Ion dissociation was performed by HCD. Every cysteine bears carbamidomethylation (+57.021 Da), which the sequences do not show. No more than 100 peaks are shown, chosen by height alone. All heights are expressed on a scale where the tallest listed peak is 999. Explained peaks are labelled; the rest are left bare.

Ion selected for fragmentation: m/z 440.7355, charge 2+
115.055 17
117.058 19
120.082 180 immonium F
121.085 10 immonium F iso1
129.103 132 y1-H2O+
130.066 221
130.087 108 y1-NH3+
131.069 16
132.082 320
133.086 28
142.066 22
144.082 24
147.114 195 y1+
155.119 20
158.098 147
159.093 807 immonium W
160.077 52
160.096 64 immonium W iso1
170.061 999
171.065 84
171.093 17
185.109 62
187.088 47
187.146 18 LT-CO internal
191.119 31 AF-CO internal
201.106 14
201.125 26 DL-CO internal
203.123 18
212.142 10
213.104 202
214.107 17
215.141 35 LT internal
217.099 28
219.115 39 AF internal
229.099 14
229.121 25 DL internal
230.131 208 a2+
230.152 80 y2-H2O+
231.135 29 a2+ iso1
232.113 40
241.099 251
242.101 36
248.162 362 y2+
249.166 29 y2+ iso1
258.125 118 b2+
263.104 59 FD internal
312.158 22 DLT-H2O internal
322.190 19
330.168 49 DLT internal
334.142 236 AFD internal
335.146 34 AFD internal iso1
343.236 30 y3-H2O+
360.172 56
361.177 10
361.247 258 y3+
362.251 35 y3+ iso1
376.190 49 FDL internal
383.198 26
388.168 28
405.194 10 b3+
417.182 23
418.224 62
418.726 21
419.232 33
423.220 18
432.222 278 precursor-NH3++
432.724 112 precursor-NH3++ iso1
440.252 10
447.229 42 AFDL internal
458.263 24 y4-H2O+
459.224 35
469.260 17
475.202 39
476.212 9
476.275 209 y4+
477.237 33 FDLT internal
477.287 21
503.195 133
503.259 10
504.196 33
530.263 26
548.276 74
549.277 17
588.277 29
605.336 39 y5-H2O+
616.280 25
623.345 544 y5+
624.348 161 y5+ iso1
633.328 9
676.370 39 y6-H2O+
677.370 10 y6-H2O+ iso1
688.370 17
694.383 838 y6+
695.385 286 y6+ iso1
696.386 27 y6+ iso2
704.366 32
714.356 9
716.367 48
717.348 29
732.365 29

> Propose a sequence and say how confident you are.
WAFDLTK - 0.99

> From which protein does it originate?
N-alpha-acetyltransferase 40 (NAA40, Q86UY6), residues 72 to 78.

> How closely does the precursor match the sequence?
By calculation the m/z is 440.7318, which means an error of +8.4 ppm.

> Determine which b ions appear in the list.
b2 and b3.

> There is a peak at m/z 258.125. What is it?
The peak at m/z 258.125 is assigned to b2+, which represents the first 2 residues (WA), charge 1+.